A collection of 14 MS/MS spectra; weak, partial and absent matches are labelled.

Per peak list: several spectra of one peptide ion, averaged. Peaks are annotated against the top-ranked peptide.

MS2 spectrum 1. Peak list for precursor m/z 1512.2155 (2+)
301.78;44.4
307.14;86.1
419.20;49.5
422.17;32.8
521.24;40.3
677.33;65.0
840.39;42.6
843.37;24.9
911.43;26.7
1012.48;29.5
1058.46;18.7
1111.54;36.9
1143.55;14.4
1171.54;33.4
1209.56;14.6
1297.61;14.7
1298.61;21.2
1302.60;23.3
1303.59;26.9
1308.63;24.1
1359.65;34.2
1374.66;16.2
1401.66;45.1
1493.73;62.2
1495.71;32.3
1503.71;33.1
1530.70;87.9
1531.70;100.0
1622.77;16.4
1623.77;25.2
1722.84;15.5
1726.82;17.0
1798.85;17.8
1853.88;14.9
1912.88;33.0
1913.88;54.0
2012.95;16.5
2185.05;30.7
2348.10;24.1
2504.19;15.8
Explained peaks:
  307.14 y2 +C(+57.02)K
  422.17 y3 +D
  521.24 y4 +V
  677.33 y6 +GV
  840.39 y7 +Y
  911.43 y8 +A
  1012.48 y9 +T
  1111.54 y10 +V
  1297.61 y12 +AD
  1493.73 y14 +PV
  1622.77 y15 +E
  419.20 b3 +RFD
  843.37 b7
  1058.46 b9 +SQ
  1171.54 b10 +I
  1302.60 b11 +M
  1401.66 b12 +V
  1530.70 b13 +E
  1726.82 b15 +PV
  1912.88 b17 +AD
  1143.55 a10
  1503.71 precursor-NH3^2
  1298.61 y12 13C
  1303.59 b11 13C
  1531.70 b13 13C
  1623.77 y15 13C
  1913.88 b17 13C
Best hit: RFDETGHSQIMVEPVADVTAYGVVDC(+57.02)K, 99%
Matched intensity: 78%; Bond coverage: 16 of 26; Source protein: UTP--glucose-1-phosphate uridylyltransferase (galU, P0AEP3); Residues whose order the peaks leave open: R1-D3, E4-H7, S8-Q9, P14-V15, A16-D17, G22-V23, C26-K27

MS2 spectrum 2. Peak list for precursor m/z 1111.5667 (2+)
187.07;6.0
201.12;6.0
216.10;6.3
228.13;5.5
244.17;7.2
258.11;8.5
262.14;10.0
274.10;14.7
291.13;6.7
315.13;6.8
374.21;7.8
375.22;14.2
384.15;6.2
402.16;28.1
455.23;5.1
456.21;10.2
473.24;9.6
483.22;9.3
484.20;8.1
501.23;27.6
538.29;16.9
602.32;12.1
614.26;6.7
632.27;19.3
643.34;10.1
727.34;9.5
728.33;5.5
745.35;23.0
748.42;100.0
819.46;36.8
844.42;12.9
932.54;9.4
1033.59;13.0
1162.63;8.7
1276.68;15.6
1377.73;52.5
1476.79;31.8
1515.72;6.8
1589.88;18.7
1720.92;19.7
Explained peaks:
  262.14 y2 +DK
  375.22 y3 +L
  538.29 y4 +Y
  748.42 y6 +PL
  819.46 y7 +A
  932.54 y8 +L
  1033.59 y9 +T
  1162.63 y10 +E
  274.10 b3 +SGE
  402.16 b4 +Q
  501.23 b5 +V
  632.27 b6 +M
  745.35 b7 +L
  844.42 b8 +V
  384.15 b4-H2O
  483.22 b5-H2O
  484.20 b5-NH3
  614.26 b6-H2O
  727.34 b7-H2O
  728.33 b7-NH3
  473.24 a5
  187.07 internal-GE
  201.12 internal-VT
  228.13 internal-QV
  258.11 internal-EQ
  315.13 internal-GEQ
  374.21 internal-PLY
  602.32 internal-PLYLD
Best hit: SGEQVMLVTN(+0.98)ETLAPLYLDK, 99%
Matched intensity: 70%; Bond coverage: 14 of 19; Source protein: 3-dehydroquinate synthase (aroB, P07639); Residues whose order the peaks leave open: S1-E3, T9-N10, P15-L16, D19-K20

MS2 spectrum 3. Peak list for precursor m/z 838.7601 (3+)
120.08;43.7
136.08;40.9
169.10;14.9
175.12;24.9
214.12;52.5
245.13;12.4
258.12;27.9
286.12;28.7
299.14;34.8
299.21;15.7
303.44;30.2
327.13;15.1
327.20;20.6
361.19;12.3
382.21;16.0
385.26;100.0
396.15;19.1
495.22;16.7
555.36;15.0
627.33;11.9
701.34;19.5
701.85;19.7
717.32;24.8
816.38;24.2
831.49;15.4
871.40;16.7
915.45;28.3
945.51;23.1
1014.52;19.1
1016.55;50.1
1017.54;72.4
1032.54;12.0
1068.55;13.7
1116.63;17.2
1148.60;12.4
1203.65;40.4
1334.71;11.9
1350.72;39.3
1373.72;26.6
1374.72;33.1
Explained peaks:
  175.12 y1 +R
  717.32 y6
  816.38 y7 +V
  915.45 y8 +V
  1014.52 y9 +V
  1068.55 b10
  701.34 b13^2 +FAD
  120.08 F immonium
  701.85 b13^2 13C
Best hit: RPLMGAIAEEFADVVVVTDDNPR, 90%
Matched intensity: 20%; Bond coverage: 7 of 22; Residues whose order the peaks leave open: R1-E10, F11-D13, T18-P22

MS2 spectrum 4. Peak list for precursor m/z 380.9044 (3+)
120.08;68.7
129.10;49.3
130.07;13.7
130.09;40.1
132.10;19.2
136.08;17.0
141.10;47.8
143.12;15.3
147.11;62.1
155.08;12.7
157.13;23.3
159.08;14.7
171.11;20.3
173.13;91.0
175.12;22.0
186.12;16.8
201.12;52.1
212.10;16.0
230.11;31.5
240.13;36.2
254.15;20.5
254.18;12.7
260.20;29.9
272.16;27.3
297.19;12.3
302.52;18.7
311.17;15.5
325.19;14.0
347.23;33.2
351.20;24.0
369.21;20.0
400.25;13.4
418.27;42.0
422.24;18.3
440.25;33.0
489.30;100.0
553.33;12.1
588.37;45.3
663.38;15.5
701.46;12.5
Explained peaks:
  147.11 y1 +K
  260.20 y2 +I
  347.23 y3 +S
  418.27 y4 +A
  489.30 y5 +A
  588.37 y6 +V
  701.46 y7 +I
  201.12 b2 +SL
  272.16 b3 +A
  369.21 b4 +P
  440.25 b5 +A
  553.33 b6 +I
  129.10 y1-H2O
  130.09 y1-NH3
  400.25 y4-H2O
  254.15 b3-H2O
  351.20 b4-H2O
  422.24 b5-H2O
  173.13 a2
  143.12 internal-VA-CO
  159.08 internal-AS
  171.11 internal-VA
  212.10 internal-AAS-H2O
  230.11 internal-AAS
  240.13 internal-APA
Best hit: SLAPAIVAASIK, 99%
Matched intensity: 72%; Bond coverage: 10 of 11; Source protein: 2-amino-3-ketobutyrate coenzyme A ligase (kbl, P0AB77); Residues whose order the peaks leave open: S1-L2

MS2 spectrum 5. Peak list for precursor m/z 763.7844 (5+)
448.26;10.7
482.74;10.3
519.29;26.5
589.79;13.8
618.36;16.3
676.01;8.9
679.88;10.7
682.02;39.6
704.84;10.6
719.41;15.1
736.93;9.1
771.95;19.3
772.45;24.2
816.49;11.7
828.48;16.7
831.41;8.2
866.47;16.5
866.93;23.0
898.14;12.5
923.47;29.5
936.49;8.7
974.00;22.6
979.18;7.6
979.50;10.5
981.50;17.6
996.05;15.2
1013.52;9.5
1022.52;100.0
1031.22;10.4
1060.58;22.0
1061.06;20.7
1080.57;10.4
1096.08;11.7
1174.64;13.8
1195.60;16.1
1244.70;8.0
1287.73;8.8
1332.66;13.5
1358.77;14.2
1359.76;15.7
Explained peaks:
  816.49 y8
  898.14 y24^3
Best hit: SMNTGYAGVQNPLFFKENTHMLFGDAKASVDAILK, 60%

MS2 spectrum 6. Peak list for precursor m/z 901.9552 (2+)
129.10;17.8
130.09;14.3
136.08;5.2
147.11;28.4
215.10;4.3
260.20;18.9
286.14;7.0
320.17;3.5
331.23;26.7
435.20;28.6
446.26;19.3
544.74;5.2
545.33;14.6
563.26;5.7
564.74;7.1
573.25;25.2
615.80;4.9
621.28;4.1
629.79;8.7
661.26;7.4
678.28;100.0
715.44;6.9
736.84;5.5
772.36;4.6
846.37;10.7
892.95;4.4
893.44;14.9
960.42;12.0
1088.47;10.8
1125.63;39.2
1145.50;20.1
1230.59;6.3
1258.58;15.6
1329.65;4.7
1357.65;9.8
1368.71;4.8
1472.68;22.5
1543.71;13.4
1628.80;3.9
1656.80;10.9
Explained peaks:
  147.11 y1 +K
  260.20 y2 +L
  331.23 y3 +A
  446.26 y4 +D
  545.33 y5 +V
  715.44 y7 +GI
  1125.63 y11
  1368.71 y13 +QD
  320.17 b2 +RY
  435.20 b3 +D
  563.26 b4 +Q
  678.28 b5 +D
  846.37 b7 +PA
  960.42 b8 +N
  1088.47 b9 +Q
  544.74 b9^2
  1145.50 b10 +G
  573.25 b10^2
  1258.58 b11 +I
  629.79 b11^2
  1357.65 b12 +V
  1472.68 b13 +D
  736.84 b13^2
  1543.71 b14 +A
  772.36 b14^2
  1656.80 b15 +L
  129.10 y1-H2O
  130.09 y1-NH3
  1628.80 y15-H2O
  661.26 b5-NH3
  564.74 b10-NH3^2
  621.28 b11-NH3^2
  1230.59 a11
  1329.65 a12
  892.95 precursor-H2O^2
  893.44 precursor-NH3^2
  215.10 internal-VD
  286.14 internal-VDA
  136.08 Y immonium
Best hit: RYDQDPANQGIVDALK, 99%
Matched intensity: 99%; Bond coverage: 13 of 15; Source protein: Leucine-specific-binding protein (livK, P04816); Residues whose order the peaks leave open: R1-Y2, P6-A7

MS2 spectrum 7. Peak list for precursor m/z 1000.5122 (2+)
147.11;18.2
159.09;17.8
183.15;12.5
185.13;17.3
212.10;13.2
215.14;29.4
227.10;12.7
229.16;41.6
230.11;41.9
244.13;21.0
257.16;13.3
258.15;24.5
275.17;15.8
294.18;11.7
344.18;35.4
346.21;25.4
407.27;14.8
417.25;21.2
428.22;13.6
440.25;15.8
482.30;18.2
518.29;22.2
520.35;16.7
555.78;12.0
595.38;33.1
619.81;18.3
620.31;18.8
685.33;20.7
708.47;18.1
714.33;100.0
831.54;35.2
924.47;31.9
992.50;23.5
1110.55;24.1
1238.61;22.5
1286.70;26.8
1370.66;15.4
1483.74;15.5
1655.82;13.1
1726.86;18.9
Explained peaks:
  147.11 y1 +K
  275.17 y2 +Q
  346.21 y3 +A
  417.25 y4 +A
  518.29 y5 +T
  1286.70 y11
  714.33 b5
  924.47 b7 +PL
  1110.55 b8 +W
  555.78 b8^2
  1238.61 b9 +Q
  619.81 b9^2
  685.33 b10^2 +M
  257.16 y2-H2O
  258.15 y2-NH3
  215.14 internal-LT
  244.13 internal-TAA
  159.09 W immonium
  620.31 b9^2 13C
Best hit: RWQQDPLWQMLTAAQK, 99%
Matched intensity: 52%; Bond coverage: 10 of 15; Source protein: Fe(3+) dicitrate-binding periplasmic protein FecB (fecB, P15028); Residues whose order the peaks leave open: R1-D5, P6-L7

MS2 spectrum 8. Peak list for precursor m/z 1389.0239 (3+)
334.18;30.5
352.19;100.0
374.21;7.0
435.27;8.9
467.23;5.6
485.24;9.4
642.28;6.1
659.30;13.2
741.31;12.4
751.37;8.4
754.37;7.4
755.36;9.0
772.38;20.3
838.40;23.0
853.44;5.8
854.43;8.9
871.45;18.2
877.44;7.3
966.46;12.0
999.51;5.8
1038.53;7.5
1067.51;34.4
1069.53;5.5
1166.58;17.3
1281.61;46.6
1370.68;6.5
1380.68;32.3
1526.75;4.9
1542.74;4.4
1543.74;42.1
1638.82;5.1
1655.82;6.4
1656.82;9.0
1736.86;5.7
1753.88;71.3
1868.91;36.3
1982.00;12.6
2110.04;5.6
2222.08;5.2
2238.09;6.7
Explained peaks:
  435.27 y3 +FLR
  751.37 y6 +SND
  838.40 y7 +S
  966.46 y8 +Q
  1067.51 y9 +T
  1166.58 y10 +V
  1281.61 y11 +D
  1380.68 y12 +V
  1543.74 y13 +Y
  1656.82 y14 +I
  1753.88 y15 +P
  877.44 y15^2
  1868.91 y16 +D
  1982.00 y17 +L
  2110.04 y18 +Q
  659.30 b7
  772.38 b8 +L
  871.45 b9 +V
  999.51 b10 +Q
  1542.74 b16
  1655.82 b17 +L
  1736.86 y15-NH3
  2222.08 y19-NH3
  642.28 b7-NH3
  754.37 b8-H2O
  755.36 b8-NH3
  853.44 b9-H2O
  854.43 b9-NH3
  374.21 internal-PIY
Best hit: SNVTEGALVQN(+0.98)GQATALATVQ(+0.98)QLDPIYVDVTQSSNDFLR, 70%; else SNVTEGALVQN(+0.98)GQATALATVQQ(+0.98)LDPIYVDVTQSSNDFLR, 25%
Localization is not certain.
Source protein: Multidrug efflux pump subunit AcrA (acrA, P0AE06)

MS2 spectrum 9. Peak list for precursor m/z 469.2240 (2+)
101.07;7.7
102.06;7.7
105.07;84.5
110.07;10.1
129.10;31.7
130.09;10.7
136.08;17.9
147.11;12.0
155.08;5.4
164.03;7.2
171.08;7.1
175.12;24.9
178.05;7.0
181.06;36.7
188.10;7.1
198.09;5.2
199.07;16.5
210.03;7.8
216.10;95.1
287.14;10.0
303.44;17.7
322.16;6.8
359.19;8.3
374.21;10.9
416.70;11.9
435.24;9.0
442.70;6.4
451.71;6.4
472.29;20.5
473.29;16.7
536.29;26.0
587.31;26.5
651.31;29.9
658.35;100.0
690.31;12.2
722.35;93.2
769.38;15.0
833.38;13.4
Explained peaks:
  175.12 y1 +R
  322.16 y2 +M(+15.99)
  435.24 y3 +L
  536.29 y4 +T
  651.31 y5 +D
  722.35 y6 +A
  216.10 b2 +SQ
  287.14 b3 +A
  472.29 y4-CH4SO
  587.31 y5-CH4SO
  658.35 y6-CH4SO
  833.38 y7-NH3
  416.70 y7-H2O^2
  198.09 b2-H2O
  199.07 b2-NH3
  188.10 a2
  101.07 Q immonium
Best hit: SQADTLM(+15.99)R, 99%
Matched intensity: 60%; Bond coverage: 6 of 7; Source protein: Cellulose synthase operon protein C (bcsC, P37650); Residues whose order the peaks leave open: S1-Q2

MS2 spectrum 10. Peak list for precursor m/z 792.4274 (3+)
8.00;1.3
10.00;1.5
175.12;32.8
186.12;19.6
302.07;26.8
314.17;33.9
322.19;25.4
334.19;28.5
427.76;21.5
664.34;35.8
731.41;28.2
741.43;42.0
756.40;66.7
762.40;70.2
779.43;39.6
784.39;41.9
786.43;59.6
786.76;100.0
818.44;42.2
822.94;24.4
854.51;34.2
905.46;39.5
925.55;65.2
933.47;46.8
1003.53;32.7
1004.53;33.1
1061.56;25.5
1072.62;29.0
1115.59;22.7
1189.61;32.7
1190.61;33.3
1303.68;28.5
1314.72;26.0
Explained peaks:
  731.41 y7
  818.44 y8 +S
  933.47 y9 +D
  1061.56 y10 +K
  1189.61 y11 +Q
  1303.68 y13 +GG
  741.43 b7
  854.51 b8 +L
  427.76 b8^2
  925.55 b9 +A
  1072.62 b10 +F
  1314.72 b13 +GGQ
  779.43 b15^2 +KD
  822.94 b16^2 +S
  175.12 b3-H2O^2
  786.43 precursor-H2O^3
  786.76 precursor-NH3^3
  186.12 internal-GK
  1190.61 y11 13C
Best hit: RPISSSLLAFGGQKDSPSNTGKK, 90%
Matched intensity: 61%; Bond coverage: 9 of 22; Source protein: Cellulose synthase operon protein C (bcsC, P37650); Residues whose order the peaks leave open: R1-L7, P17-K23

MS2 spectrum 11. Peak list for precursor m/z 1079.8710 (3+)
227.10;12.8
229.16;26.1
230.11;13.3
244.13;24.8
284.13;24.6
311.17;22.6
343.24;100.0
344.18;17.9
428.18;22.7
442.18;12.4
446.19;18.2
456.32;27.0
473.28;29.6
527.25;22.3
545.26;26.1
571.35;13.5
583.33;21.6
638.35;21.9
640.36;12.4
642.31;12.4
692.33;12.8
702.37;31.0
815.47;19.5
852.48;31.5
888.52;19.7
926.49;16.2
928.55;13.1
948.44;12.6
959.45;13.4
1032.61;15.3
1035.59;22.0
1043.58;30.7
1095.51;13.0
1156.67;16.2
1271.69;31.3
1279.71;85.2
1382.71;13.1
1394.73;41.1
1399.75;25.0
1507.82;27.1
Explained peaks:
  343.24 y3 +PVK
  456.32 y4 +I
  571.35 y5 +D
  815.47 y7 +IM
  928.55 y8 +L
  1043.58 y9 +D
  1156.67 y10 +I
  1271.69 y11 +D
  1399.75 y12 +Q
  230.11 b3 +SAA
  446.19 b5 +DT
  545.26 b6 +V
  692.33 b7 +F
  948.44 b9 +QQ
  1095.51 b10 +F
  229.16 y2-NH3
  1382.71 y12-NH3
  428.18 b5-H2O
  527.25 b6-H2O
  244.13 internal-VSG
Best hit: SAADTVFQQFGGGDVSGTLQDIDLIMDIPVK, 99%
Matched intensity: 50%; Bond coverage: 15 of 30; Residues whose order the peaks leave open: S1-A3, D4-T5, G11-L19, I25-M26, P29-K31

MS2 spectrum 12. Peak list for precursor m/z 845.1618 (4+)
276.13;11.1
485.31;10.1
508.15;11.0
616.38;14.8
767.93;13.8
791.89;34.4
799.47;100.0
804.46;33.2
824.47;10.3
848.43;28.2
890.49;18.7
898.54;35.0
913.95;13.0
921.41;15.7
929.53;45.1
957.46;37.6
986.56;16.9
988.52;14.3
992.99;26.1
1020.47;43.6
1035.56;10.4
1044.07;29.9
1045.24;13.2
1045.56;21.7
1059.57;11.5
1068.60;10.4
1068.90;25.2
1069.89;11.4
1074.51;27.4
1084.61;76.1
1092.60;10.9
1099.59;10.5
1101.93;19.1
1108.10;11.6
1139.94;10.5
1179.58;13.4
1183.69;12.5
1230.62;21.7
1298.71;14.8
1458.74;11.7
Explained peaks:
  791.89 y14^2
  848.43 y15^2 +L
  913.95 y16^2 +M
  957.46 y17^2 +S
  992.99 y18^2 +A
  1074.51 y19^2 +Y
  1179.58 y21^2 +PL
  921.41 b8
  1020.47 b9 +V
  1230.62 b11 +PL
Best hit: SENAYRAEVPLYASMLTQAMDYDRIVAGSR, 90%
Matched intensity: 29%; Bond coverage: 8 of 29; Source protein: Antigen 43 (flu, P39180); Residues whose order the peaks leave open: S1-E8, P10-L11, T17-R30

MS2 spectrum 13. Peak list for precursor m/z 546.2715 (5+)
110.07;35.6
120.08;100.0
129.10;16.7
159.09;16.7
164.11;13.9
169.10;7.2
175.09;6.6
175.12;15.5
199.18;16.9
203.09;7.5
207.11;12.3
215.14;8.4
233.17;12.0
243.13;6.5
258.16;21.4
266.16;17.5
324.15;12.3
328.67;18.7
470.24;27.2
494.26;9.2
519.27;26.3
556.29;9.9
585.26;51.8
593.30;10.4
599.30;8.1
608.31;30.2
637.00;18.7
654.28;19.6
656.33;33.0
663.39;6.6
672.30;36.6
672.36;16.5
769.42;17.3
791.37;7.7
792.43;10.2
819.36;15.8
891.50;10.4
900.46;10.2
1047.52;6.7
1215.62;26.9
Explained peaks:
  175.12 y1 +R
  519.27 y4 +NMV
  656.33 y5 +H
  328.67 y5^2
  769.42 y6 +L
  900.46 y7 +M
  1047.52 y8 +F
  1215.62 y10 +PA
  608.31 y10^2
  672.36 y11^2 +K
  494.26 y12^3 +H
  556.29 y13^3 +W
  599.30 y14^3 +E
  637.00 y15^3 +L
  258.16 b2 +RT
  470.24 b4 +PD
  585.26 b5 +D
  672.30 b6 +S
  819.36 b7 +F
  654.28 b6-H2O
  791.37 a7
  169.10 internal-PA
  215.14 internal-LE-CO
  243.13 internal-LE
  266.16 internal-HK
  324.15 internal-WH
  110.07 H immonium
  120.08 F immonium
  159.09 W immonium
Best hit: RTPDDSFLEWHKPAFMLHNMVR, 99%
Matched intensity: 84%; Bond coverage: 16 of 21; Residues whose order the peaks leave open: R1-T2, P3-D4, P13-A14, N19-V21

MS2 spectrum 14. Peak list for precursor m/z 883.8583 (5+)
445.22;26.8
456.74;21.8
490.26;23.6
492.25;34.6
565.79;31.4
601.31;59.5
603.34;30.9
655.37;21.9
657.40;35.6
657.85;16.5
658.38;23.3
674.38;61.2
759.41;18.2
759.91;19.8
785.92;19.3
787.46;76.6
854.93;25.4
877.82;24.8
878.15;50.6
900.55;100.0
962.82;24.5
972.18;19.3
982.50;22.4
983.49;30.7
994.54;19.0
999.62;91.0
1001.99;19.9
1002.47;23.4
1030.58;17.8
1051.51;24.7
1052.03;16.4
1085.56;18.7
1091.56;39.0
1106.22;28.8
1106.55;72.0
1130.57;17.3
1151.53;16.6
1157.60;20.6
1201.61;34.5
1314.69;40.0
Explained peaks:
  490.26 y4
  603.34 y5 +L
  674.38 y6 +A
  787.46 y7 +L
  900.55 y8 +L
  999.62 y9 +V
  456.74 b9^2
  983.49 b10 +A
  492.25 b10^2
  1130.57 b11 +F
  565.79 b11^2
  1201.61 b12 +A
  601.31 b12^2
  1314.69 b13 +L
  657.85 b13^2
  962.82 b28^3
  1106.55 b32^3
Best hit: SGRDPISQAAFALPLPAKDKPSYGMATDMQGN(+0.98)VVLLALDEVK, 90%
Matched intensity: 58%; Bond coverage: 13 of 41; Source protein: Periplasmic chaperone PpiD (ppiD, P0ADY1); Residues whose order the peaks leave open: S1-A9, P14-D28, M29-N32, D39-K42

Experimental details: The material is from Escherichia coli. The data were collected using HCD fragmentation.